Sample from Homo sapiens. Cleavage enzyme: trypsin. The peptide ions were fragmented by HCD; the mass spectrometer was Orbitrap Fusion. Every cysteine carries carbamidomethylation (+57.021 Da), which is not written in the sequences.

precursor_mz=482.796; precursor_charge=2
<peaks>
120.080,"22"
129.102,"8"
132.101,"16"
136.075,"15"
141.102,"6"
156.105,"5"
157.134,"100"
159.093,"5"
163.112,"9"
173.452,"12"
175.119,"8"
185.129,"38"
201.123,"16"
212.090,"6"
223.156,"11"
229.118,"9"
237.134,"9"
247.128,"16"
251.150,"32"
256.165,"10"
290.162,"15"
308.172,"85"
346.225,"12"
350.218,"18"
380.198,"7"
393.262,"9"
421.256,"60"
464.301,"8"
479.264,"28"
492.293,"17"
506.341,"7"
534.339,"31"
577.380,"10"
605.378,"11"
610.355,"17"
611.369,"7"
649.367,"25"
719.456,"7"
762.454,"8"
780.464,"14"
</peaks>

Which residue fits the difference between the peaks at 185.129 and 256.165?
Difference 71.036, in line with alanine (A) (residue mass 71.037).

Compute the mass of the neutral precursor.
It is 963.577 Da, since (m/z − 1.00728) × 2 gives that value.

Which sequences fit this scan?
* ALAVHLLDL: confident

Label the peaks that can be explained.
132.10  y1
157.13  a2
185.13  b2
229.12  y2-H2O
247.13  y2
256.17  b3
308.17  internal AVH
350.22  internal VHL
421.26  internal LAVH
464.30  a5
479.26  internal HLLD
492.29  b5
577.38  a6
605.38  b6
610.36  y5
762.45  y7-H2O
780.46  y7

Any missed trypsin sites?
Zero missed sites.